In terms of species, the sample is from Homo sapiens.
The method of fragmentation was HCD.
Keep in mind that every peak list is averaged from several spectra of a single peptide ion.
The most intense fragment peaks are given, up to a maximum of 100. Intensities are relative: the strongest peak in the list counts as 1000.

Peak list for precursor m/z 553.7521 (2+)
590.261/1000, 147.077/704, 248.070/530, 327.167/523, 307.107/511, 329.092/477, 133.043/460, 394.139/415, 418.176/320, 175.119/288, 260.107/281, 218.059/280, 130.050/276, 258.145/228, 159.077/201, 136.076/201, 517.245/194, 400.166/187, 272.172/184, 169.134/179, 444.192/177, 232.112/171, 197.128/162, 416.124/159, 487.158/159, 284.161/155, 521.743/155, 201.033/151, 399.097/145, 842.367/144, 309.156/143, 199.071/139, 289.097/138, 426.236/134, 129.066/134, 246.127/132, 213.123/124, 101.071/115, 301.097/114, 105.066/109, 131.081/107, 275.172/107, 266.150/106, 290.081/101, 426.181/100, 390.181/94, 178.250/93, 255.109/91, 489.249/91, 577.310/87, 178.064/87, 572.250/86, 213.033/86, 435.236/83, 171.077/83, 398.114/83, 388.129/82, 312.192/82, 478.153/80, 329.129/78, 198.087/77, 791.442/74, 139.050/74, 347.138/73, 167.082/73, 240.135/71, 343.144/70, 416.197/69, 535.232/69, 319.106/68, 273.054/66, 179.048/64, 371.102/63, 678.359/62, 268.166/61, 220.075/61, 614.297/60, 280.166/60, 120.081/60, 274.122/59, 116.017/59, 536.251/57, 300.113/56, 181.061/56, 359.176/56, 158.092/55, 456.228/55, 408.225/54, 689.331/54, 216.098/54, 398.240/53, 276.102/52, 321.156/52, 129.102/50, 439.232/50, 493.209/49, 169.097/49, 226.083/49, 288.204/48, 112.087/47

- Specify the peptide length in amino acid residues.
  10 residues in total.

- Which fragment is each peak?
  147.077 y1+ +Q | 307.107 y2+ +C(cam) | 394.139 y3+ +S | 493.209 y4+ +V | 590.261 y5+ +P | 689.331 y6+ +V | 159.077 b2+ +SA | 258.145 b3+ +V | 418.176 b4+ +C(cam) | 517.245 b5+ +V | 614.297 b6+ +P | 129.066 y1-H2O+ | 130.050 y1-NH3+ | 289.097 y2-H2O+ | 290.081 y2-NH3+ | 572.250 y5-H2O+ | 240.135 b3-H2O+ | 400.166 b4-H2O+ | 131.081 a2+ | 390.181 a4+ | 489.249 a5+ | 266.150 PVS-H2O internal | 284.161 PVS internal | 329.129 VSC(cam)-H2O internal | 347.138 VSC(cam) internal | 359.176 VC(cam)V internal | 444.192 PVSC(cam) internal | 456.228 VC(cam)VP internal | 101.071 imm(Q) | 133.043 imm(C(cam))

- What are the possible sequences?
  SAVC(cam)VPVSC(cam)Q (confident, 99%)

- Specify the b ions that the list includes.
  b2, b3, b4, b5 and b6.

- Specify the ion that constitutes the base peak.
  mz=590.261; ion=y5+; description=the last 5 residues (PVSCQ), charge 1+